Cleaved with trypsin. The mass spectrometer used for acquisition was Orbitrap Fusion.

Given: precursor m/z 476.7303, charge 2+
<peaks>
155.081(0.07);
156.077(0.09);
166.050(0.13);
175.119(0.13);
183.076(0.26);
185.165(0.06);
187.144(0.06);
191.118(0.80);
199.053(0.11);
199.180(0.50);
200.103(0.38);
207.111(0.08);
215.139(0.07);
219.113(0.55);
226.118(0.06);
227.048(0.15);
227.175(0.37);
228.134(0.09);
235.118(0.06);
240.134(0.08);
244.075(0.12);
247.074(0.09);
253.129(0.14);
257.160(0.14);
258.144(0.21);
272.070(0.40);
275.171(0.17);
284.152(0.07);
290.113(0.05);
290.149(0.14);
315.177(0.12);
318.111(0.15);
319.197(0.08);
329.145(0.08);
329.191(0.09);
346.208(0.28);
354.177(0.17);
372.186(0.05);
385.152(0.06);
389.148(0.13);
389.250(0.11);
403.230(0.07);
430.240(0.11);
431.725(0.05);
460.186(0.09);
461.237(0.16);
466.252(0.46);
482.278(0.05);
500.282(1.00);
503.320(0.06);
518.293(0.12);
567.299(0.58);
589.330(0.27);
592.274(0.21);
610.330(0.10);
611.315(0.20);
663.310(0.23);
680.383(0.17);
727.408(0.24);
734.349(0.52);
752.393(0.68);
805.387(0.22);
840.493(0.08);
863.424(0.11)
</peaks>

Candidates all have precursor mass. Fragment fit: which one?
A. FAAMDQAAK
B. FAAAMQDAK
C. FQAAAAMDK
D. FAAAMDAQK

D; FAAAMDAQK. Matched b and y ions per candidate: 5 for A, 7 for B, 1 for C and 9 for D.

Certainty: very strong, 99%
Peak assignments:
a2 191.118
b2 219.113
y2-18 257.160
y2-17 258.144
y2 275.171
b3 290.149
int(AMD) 318.111
y3 346.208
int(AAMD) 389.148
y4 461.237
y5 592.274
y6 663.310
y7 734.349
y8 805.387
Apparently also in the isolation window: AQYAETIR (2+), giving y1 175.119, b2 200.103, y3 389.250, y4 518.293, y5 589.330, y6 752.393